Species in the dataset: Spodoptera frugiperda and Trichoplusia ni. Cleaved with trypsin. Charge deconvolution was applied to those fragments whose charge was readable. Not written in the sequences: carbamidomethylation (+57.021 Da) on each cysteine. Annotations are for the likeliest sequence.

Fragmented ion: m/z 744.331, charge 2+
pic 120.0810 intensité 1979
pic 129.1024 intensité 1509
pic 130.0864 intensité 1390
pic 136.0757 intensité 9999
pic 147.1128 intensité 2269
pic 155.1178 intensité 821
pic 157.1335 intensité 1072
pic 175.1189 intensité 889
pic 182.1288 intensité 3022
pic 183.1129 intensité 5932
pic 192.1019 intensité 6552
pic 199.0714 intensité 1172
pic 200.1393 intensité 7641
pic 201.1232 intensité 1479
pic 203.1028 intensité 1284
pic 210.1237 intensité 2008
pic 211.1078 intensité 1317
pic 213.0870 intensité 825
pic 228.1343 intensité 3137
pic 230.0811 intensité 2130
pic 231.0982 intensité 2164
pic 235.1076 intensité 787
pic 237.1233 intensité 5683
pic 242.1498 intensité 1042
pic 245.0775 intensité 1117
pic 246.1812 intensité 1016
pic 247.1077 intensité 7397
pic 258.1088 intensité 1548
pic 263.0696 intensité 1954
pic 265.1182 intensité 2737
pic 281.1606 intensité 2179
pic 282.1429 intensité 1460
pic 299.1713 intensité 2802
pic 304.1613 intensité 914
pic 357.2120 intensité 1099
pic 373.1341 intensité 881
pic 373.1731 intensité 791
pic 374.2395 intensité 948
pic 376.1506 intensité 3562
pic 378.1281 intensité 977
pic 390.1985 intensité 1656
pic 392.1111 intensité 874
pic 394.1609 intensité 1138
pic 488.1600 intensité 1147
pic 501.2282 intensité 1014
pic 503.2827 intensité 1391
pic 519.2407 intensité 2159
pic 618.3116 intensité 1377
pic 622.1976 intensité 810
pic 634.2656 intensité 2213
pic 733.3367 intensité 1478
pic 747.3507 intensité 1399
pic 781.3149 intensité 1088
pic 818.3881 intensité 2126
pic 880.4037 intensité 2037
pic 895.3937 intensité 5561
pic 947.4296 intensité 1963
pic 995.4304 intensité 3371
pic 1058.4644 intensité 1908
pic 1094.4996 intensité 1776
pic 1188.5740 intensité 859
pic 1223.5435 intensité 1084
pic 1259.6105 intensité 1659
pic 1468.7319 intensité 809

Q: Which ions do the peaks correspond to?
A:
147.11	y1 +K
246.18	y2 +V
374.24	y3 +Q
503.28	y4 +E
618.31	y5 +D
733.34	y6 +D
880.40	y7 +F
995.43	y8 +D
1094.50	y9 +V
1223.54	y10 +E
265.12	b2 +YT
394.16	b3 +E
129.10	y1-H2O
130.09	y1-NH3
357.21	y3-NH3
247.11	b2-H2O
376.15	b3-H2O
237.12	a2
373.13	internal DEQ
378.13	internal DFD
488.16	internal DDEQ
120.08	Imm-F
136.08	Imm-Y

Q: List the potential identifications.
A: YTEVDFDDEQVK (confident)

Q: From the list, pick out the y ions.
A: y1, y2, y3, y4, y5, y6, y7, y8, y9 and y10.

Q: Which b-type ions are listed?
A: b2 and b3.

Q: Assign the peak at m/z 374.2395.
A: m/z 374.2395 is assigned as y3, that is, the last 3 residues (QVK), charge 1+.